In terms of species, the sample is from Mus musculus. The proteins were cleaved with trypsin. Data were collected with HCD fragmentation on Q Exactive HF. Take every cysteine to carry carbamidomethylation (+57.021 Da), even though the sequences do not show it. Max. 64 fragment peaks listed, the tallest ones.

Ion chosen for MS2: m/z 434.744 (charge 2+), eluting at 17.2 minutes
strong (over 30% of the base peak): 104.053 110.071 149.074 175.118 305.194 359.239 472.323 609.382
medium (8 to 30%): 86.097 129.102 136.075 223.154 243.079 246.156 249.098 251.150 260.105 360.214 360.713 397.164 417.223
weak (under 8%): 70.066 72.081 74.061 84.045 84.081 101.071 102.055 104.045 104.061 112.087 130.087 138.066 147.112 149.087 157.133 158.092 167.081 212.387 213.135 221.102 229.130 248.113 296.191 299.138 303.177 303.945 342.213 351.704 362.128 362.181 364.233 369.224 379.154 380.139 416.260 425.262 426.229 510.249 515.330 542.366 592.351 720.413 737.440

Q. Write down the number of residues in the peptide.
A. It has 7 residues.

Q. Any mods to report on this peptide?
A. No modifications to list.

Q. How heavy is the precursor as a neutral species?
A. 867.473 Da, i.e. (m/z − 1.00728) × 2.

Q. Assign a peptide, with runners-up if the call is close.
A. MQHLIAR
Assignment confidence: 0.99
Lower-ranked matches: nothing close

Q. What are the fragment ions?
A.
84.045,imm Q-NH3
86.097,imm L/I
101.071,imm Q
104.053,imm M
110.071,imm H
112.087,imm R-NH3
158.092,y1-NH3
175.118,y1
223.154,internal HL-CO
229.130,y2-NH3
243.079,b2-NH3
246.156,y2
251.150,internal HL
260.105,b2
305.194,y5^2
342.213,y3-NH3
359.239,y3
360.713,y6-NH3^2
364.233,internal HLI
369.224,y6^2
379.154,b3-H2O
380.139,b3-NH3
397.164,b3
426.229,parent-NH3^2
472.323,y4
510.249,b4
592.351,y5-NH3
609.382,y5
720.413,y6-NH3
737.440,y6

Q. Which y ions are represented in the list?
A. y1, y2, y3, y4, y5 and y6.

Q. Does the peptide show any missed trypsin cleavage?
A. Count: 0.

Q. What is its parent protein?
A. Pyruvate kinase PKM (Pkm, P52480), residues 377 to 383.